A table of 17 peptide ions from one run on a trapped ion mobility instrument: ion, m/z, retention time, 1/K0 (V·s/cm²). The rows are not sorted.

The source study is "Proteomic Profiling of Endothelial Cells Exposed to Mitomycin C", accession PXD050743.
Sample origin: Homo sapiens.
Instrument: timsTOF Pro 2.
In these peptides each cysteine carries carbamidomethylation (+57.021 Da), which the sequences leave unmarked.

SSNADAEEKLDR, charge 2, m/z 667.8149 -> 1/K0 0.985, RT 7.2 min
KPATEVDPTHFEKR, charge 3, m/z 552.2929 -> 1/K0 0.854, RT 11.3 min
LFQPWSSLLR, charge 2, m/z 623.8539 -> 1/K0 0.927, RT 56.1 min
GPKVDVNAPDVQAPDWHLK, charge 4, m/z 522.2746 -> 1/K0 0.831, RT 33.0 min
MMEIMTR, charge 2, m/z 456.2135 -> 1/K0 0.807, RT 21.3 min
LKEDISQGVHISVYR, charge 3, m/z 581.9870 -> 1/K0 0.880, RT 24.8 min
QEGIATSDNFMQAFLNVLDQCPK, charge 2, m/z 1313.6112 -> 1/K0 1.344, RT 63.2 min
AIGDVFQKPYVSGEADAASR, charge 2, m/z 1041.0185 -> 1/K0 1.207, RT 30.0 min
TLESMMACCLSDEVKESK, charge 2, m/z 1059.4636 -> 1/K0 1.263, RT 41.2 min
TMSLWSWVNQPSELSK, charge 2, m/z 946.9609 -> 1/K0 1.132, RT 56.3 min
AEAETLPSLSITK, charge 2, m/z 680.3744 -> 1/K0 0.977, RT 33.8 min
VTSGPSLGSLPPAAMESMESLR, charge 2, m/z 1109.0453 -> 1/K0 1.232, RT 53.0 min
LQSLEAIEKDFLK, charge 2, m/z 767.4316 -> 1/K0 1.077, RT 50.9 min
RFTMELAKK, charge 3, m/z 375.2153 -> 1/K0 0.700, RT 13.4 min
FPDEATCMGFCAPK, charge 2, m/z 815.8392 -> 1/K0 1.058, RT 33.5 min
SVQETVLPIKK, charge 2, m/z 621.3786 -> 1/K0 0.951, RT 19.8 min
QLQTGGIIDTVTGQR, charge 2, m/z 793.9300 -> 1/K0 1.034, RT 34.7 min